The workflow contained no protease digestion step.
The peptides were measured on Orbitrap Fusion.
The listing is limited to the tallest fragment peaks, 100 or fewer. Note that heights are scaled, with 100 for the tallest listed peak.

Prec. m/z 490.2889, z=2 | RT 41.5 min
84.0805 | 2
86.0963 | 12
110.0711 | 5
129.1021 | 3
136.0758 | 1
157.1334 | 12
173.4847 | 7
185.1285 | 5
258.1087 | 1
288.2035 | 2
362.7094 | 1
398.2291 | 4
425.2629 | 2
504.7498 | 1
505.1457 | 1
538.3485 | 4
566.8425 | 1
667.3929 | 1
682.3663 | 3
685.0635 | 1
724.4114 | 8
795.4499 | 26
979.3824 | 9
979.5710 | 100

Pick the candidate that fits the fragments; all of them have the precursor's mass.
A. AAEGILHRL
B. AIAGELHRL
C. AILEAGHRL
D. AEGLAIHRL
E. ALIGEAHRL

B. A count of matched b and y ions gives 3 for A, 9 for B, 6 for C, 4 for D and 6 for E.

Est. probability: 0.99
Labelled peaks: y2 (288.2035); y3 (425.2629); y4 (538.3485); y5 (667.3929); y6 (724.4114); y6 2+ (362.7094); y7 (795.4499); y7 2+ (398.2291); b2 (185.1285); a2 (157.1334); p (979.5710); int. AGE (258.1087); L/I immonium (86.0963); H immonium (110.0711)